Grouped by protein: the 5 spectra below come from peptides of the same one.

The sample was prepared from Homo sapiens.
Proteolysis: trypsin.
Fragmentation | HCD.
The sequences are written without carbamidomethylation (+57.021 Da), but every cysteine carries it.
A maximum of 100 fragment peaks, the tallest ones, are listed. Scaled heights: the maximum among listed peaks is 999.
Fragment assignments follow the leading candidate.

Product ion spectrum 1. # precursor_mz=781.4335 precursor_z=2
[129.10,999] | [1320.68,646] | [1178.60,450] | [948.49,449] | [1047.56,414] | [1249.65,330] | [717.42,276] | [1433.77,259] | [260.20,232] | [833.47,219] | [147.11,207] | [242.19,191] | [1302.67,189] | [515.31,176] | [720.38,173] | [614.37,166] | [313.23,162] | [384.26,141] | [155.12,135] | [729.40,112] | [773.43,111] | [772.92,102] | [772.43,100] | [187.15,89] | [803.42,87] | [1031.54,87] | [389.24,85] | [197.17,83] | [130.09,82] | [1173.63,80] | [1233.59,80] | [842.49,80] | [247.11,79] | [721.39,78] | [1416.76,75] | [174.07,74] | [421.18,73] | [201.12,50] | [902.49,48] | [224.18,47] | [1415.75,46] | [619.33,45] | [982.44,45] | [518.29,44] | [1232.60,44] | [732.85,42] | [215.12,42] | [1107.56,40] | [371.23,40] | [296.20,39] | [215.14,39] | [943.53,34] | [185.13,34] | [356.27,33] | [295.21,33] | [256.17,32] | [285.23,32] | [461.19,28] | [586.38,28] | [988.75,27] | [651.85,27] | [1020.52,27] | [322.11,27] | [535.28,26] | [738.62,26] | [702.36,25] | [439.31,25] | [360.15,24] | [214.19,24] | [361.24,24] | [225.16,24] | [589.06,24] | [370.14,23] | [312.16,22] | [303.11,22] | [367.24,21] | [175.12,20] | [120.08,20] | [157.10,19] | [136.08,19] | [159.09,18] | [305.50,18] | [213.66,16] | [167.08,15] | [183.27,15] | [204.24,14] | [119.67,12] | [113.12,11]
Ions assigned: 147.11 y1 +K; 260.20 y2 +L; 389.24 y3 +E; 518.29 y4 +E; 619.33 y5 +T; 720.38 y6 +T; 833.47 y7 +I; 948.49 y8 +D; 1047.56 y9 +V; 1178.60 y10 +M; 1249.65 y11 +A; 1320.68 y12 +A; 1433.77 y13 +L; 242.19 b2 +KL; 313.23 b3 +A; 384.26 b4 +A; 515.31 b5 +M; 614.37 b6 +V; 729.40 b7 +D; 842.49 b8 +I; 943.53 b9 +T; 1173.63 b11 +TE; 1302.67 b12 +E; 651.85 b12^2+; 1415.75 b13 +L; 129.10 y1-18; 130.09 y1-17; 371.23 y3-18; 224.18 b2-18; 225.16 b2-17; 295.21 b3-18; 296.20 b3-17; 367.24 b4-17; 214.19 a2; 285.23 a3; 356.27 a4; 772.43 precursor-18^2+; 772.92 precursor-17^2+; 185.13 internal-LA; 187.15 internal-IT-28; 215.14 internal-IT; 256.17 internal-LAA; 360.15 internal-TEE; 461.19 internal-TTEE
Sequences that fit: {"KLAAMVDITTEELK": 0.99}

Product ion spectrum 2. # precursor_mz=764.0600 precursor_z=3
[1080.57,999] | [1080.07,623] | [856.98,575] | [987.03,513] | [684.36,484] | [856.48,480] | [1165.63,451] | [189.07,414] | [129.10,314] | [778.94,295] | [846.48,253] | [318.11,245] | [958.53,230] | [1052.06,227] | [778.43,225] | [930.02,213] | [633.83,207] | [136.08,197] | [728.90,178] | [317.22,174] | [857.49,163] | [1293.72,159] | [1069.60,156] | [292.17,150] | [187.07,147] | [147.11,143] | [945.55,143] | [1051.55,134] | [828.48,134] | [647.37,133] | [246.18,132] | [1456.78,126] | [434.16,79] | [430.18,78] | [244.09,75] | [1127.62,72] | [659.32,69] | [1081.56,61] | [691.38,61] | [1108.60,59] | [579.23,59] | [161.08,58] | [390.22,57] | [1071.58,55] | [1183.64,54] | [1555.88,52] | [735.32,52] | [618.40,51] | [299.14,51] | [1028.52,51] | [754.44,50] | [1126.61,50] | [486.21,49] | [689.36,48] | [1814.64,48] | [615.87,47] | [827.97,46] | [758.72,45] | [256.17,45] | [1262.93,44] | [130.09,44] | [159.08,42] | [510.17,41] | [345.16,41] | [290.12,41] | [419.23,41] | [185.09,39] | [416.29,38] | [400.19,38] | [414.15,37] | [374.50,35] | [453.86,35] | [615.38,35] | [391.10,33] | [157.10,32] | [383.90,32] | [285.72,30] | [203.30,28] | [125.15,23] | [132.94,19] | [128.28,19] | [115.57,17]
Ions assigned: 147.11 y1 +K; 246.18 y2 +V; 317.22 y3 +A; 416.29 y4 +V; 618.40 y6 +TT; 846.48 y8 +NN; 945.55 y9 +V; 1108.60 y10 +Y; 1165.63 y11 +G; 1293.72 y12 +K; 647.37 y12^2+; 1456.78 y13 +Y; 728.90 y13^2+; 1555.88 y14 +V; 778.43 y14^2+; 827.97 y15^2+ +V; 856.48 y16^2+ +G; 930.02 y17^2+ +F; 958.53 y18^2+ +G; 987.03 y19^2+ +G; 1051.55 y20^2+ +E; 1080.07 y21^2+ +G; 189.07 b2 +MG; 318.11 b3 +E; 579.23 b6 +GGF; 735.32 b8 +GV; 129.10 y1-18; 130.09 y1-17; 828.48 y8-18; 414.15 b5-18; 161.08 a2; 290.12 a3; 157.10 internal-GV; 159.08 internal-GE-28; 187.07 internal-GE; 244.09 internal-GEG; 256.17 internal-GVV; 292.17 internal-YK; 136.08 imm. Y; 778.94 y14^2+ isotope; 856.98 y16^2+ isotope; 1080.57 y21^2+ isotope
Sequences that fit: {"MGEGGFGVVYKGYVNNTTVAVK": 0.99}

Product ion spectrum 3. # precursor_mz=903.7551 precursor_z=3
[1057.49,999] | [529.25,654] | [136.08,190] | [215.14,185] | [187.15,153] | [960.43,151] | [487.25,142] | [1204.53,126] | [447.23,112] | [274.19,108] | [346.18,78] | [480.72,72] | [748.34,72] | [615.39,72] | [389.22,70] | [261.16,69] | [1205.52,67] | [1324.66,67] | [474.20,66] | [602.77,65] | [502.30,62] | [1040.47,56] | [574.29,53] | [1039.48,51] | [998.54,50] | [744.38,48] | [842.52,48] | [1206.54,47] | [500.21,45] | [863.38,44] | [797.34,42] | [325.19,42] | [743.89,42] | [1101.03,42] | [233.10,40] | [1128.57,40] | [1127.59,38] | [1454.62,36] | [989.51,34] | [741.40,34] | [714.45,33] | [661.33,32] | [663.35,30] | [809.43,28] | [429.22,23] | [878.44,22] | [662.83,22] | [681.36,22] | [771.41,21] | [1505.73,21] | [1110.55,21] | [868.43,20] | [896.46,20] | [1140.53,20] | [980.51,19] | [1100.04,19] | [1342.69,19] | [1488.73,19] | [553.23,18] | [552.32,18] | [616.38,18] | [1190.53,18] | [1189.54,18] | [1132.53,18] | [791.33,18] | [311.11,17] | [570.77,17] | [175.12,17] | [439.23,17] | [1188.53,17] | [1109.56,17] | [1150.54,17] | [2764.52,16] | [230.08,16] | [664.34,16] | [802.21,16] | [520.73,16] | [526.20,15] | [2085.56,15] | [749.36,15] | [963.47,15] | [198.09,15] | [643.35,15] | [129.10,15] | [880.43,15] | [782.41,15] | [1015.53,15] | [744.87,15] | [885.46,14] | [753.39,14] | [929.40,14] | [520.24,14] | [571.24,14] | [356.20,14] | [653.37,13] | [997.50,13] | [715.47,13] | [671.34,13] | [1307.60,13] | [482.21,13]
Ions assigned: 261.16 y2 +NK; 487.25 y4 +PE; 574.29 y5 +S; 661.33 y6 +S; 748.34 y7 +S; 863.38 y8 +D; 960.43 y9 +P; 480.72 y9^2+; 1057.49 y10 +P; 529.25 y10^2+; 1204.53 y11 +M[+15.9949]; 602.77 y11^2+; 1454.62 y13 +SY; 215.14 b2 +TL; 346.18 b3 +M; 447.23 b4 +T; 643.35 b6 +PV; 771.41 b7 +Q; 885.46 b8 +N; 998.54 b9 +L; 1127.59 b10 +E; 1342.69 b12 +QS; 1505.73 b13 +Y; 129.10 y1-18; 1039.48 y10-18; 1040.47 y10-17; 520.24 y10-18^2+; 520.73 y10-17^2+; 1140.53 y11-64; 570.77 y11-64^2+; 429.22 b4-18; 753.39 b7-18; 868.43 b8-17; 1109.56 b10-18; 1110.55 b10-17; 1324.66 b12-18; 1488.73 b13-17; 187.15 a2; 233.10 internal-MT; 311.11 internal-YM[+15.9949]; 325.19 internal-PVQ; 356.20 internal-QNL; 439.23 internal-PVQN; 526.20 internal-QSYM[+15.9949]; 552.32 internal-PVQNL; 571.24 internal-PPDSSS; 681.36 internal-PVQNLE; 136.08 imm. Y
Sequences that fit: {"TLMTPVQNLEQSYM[+15.9949]PPDSSSPENK": 0.99}

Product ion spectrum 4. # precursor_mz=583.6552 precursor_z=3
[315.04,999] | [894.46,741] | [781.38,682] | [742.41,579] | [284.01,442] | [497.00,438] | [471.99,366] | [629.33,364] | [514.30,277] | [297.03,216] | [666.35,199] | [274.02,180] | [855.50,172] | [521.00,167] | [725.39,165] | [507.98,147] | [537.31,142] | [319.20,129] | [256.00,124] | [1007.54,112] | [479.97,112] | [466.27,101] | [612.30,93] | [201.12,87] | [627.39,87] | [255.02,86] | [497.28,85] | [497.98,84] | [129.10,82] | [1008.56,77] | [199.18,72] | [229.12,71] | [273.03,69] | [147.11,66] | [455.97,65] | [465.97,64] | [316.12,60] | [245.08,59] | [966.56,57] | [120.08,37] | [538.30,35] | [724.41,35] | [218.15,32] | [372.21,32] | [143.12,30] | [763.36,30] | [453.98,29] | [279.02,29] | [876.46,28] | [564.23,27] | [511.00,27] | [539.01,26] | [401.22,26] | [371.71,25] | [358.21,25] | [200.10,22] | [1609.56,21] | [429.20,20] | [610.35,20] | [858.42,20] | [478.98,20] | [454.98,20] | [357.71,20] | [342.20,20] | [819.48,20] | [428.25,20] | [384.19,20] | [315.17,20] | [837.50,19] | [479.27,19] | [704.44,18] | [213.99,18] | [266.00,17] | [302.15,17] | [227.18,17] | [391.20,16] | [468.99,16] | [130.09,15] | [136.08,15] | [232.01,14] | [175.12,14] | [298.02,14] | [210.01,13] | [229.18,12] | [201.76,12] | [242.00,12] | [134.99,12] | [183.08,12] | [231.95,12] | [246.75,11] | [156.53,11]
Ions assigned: 147.11 y1 +K; 218.15 y2 +A; 319.20 y3 +T; 466.27 y4 +F; 537.31 y5 +A; 666.35 y6 +E; 781.38 y7 +D; 894.46 y8 +L; 1007.54 y9 +L; 229.12 b2 +DI; 629.33 b6; 315.17 b6^2+; 742.41 b7 +I; 371.71 b7^2+; 855.50 b8 +L; 428.25 b8^2+; 129.10 y1-18; 130.09 y1-17; 763.36 y7-18; 876.46 y8-18; 497.28 b5-18; 612.30 b6-17; 724.41 b7-18; 725.39 b7-17; 201.12 a2; 199.18 internal-IL-28; 227.18 internal-IL; 245.08 internal-DE; 316.12 internal-DEA; 342.20 internal-LLD; 391.20 internal-AFTA; 401.22 internal-KSAN; 429.20 internal-LDEA; 120.08 imm. F
Sequences that fit: {"DIKSANILLDEAFTAK": 0.99}

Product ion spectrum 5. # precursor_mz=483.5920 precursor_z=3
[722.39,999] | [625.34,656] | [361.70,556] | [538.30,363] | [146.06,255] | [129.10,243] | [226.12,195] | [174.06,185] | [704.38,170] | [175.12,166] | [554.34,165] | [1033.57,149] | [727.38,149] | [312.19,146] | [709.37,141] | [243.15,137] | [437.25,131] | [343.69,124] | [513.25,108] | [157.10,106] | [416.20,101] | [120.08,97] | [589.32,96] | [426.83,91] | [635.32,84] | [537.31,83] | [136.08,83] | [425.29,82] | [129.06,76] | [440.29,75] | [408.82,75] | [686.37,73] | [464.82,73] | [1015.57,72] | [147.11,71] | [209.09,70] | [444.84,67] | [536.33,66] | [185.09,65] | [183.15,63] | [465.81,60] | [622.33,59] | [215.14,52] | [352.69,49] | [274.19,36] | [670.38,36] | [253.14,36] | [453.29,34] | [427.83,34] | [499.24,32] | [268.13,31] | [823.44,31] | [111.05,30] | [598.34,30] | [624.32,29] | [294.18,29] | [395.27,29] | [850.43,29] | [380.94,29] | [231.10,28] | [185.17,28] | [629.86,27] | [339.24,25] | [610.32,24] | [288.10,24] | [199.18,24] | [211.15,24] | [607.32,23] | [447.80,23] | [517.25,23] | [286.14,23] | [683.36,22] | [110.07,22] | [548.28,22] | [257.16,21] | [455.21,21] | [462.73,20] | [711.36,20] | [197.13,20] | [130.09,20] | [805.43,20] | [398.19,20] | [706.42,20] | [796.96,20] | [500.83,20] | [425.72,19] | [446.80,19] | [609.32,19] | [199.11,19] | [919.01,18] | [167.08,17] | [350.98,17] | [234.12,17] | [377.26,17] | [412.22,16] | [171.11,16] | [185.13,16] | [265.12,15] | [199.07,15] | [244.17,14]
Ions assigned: 175.12 y1 +R; 274.19 y2 +V; 437.25 y3 +Y; 538.30 y4 +T; 625.34 y5 +S; 722.39 y6 +P; 361.70 y6^2+; 823.44 y7 +T; 412.22 y7^2+; 1033.57 y9 +PI; 174.06 b1 +[+42.0106]-M; 288.10 b2 +N; 416.20 b3 +K; 513.25 b4 +P; 727.38 b6 +IT; 257.16 y2-17; 607.32 y5-18; 704.38 y6-18; 352.69 y6-18^2+; 805.43 y7-18; 1015.57 y9-18; 398.19 b3-18; 609.32 b5-17; 709.37 b6-18; 146.06 a1; 157.10 internal-PS-28; 167.08 internal-PS-18; 171.11 internal-TP-28; 183.15 internal-PI-28; 185.09 internal-PS; 197.13 internal-IT-18; 199.11 internal-TP; 211.15 internal-PI; 215.14 internal-IT; 243.15 internal-NK; 265.12 internal-TY; 268.13 internal-TPS-18; 286.14 internal-TPS; 294.18 internal-PIT-18; 312.19 internal-PIT; 339.24 internal-KPI; 440.29 internal-KPIT; 453.29 internal-NKPI; 136.08 imm. Y
Sequences that fit: {"[+42.0106]-MNKPITPSTYVR": 0.99}

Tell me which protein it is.
Interleukin-1 receptor-associated kinase 4 (IRAK4, Q9NWZ3).

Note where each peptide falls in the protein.
MNKPITPSTYVR (1-12), TLMTPVQNLEQSYMPPDSSSPENK (133-156), MGEGGFGVVYKGYVNNTTVAVK (192-213), KLAAMVDITTEELK (214-227), DIKSANILLDEAFTAK (311-326).

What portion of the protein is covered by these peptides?
Coverage by residue: 88 of 460 (19%).